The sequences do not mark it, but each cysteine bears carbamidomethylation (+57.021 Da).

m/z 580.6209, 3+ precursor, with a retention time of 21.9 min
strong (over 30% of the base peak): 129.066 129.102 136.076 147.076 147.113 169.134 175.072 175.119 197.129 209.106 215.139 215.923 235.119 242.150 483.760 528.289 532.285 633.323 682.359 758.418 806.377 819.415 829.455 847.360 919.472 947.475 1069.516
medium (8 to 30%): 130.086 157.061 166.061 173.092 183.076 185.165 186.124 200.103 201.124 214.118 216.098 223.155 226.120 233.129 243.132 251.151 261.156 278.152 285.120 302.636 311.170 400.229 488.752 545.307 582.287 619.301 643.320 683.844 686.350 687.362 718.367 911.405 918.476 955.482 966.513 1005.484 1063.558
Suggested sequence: SSQATPVNSWHNGLNK (99%)
Modified residues: none; Theoretical neutral mass: 1738.8387 Da; Precursor mass error: +1.2 ppm; Explained intensity: 24%; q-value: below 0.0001; From protein: Tetratricopeptide repeat protein 39B (EmuJ_000096700, A0A087VYC3); Location: 612-627; Neutral mass: 1738.841 Da; Order not fixed by the main ion series: Q3-A4, P6-V7, S9-W10, N12-L14
Fragment assignments:
y1-H2O: 129.102
y1-NH3: 130.086
a2: 147.076
y1: 147.113
b2-H2O: 157.061
b2: 175.072
y2: 261.156
b3-H2O: 285.120
y5: 545.307
y11^2: 633.323
y6: 682.359
y12^2: 683.844
y8: 955.482
y9: 1069.516

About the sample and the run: The biological source of the sample is Echinococcus multilocularis. Recorded for this sample: material: metacestode vesicle tissue; method: nanoLC C18, Q Exactive, data-dependent label-free. The protease used was trypsin. Fragmentation technique: HCD.